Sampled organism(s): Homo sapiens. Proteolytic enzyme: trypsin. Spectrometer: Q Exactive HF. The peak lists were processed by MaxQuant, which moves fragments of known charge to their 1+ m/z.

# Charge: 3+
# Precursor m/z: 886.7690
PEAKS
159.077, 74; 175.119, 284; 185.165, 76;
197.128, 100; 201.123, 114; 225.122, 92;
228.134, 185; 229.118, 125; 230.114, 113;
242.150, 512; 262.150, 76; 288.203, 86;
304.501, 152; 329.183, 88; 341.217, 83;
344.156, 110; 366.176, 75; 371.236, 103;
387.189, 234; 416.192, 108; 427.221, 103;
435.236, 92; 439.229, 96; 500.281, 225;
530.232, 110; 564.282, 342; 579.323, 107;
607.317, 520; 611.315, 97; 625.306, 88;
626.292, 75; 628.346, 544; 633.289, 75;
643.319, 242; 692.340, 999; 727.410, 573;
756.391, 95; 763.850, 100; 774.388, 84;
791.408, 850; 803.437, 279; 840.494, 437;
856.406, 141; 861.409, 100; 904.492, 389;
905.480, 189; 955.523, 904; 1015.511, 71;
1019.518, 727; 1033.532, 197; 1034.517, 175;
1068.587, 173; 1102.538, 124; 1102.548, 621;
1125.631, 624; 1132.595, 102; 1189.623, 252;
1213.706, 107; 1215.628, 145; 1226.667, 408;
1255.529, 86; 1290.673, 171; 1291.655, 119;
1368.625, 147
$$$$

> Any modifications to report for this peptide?
Yes. Present: cysteinylation on C10 and oxidation on M20.

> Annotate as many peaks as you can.
mz,ion
175.12,y1
288.20,y2
435.24,y3
564.28,y4
692.34,y5
791.41,y6
1019.52,y8
1132.60,y9
1189.62,y10
1290.67,y11
242.15,b2
341.22,b3
607.32,b5
803.44,b7
904.49,b8
1033.53,b9
1255.53,b10
1368.63,b11
763.85,b13++
500.28,y4-CH4SO
727.41,y6-CH4SO
774.39,y6-NH3
840.49,y7-CH4SO
955.52,y8-CH4SO
1125.63,y10-CH4SO
1226.67,y11-CH4SO
225.12,b2-NH3
1015.51,b9-H2O
579.32,a5
159.08,int TG
197.13,int PV
201.12,int VT
228.13,int QV
229.12,int VE
366.18,int VEH
387.19,int TGLD
427.22,int PVTE

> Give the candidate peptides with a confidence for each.
LQVEHPVTEC[Cysteinyl]ITGLDLVQEM[Oxidation]IR (good, 90%)

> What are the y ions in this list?
y1, y2, y3, y4, y5, y6, y8, y9, y10 and y11.

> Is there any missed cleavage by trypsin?
None were missed.

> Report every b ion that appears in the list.
b2, b3, b5, b7, b8, b9, b10, b11 and b13.

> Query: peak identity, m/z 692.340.
m/z 692.340 is identified as y5, representing the last 5 residues (QEMIR), charge 1+.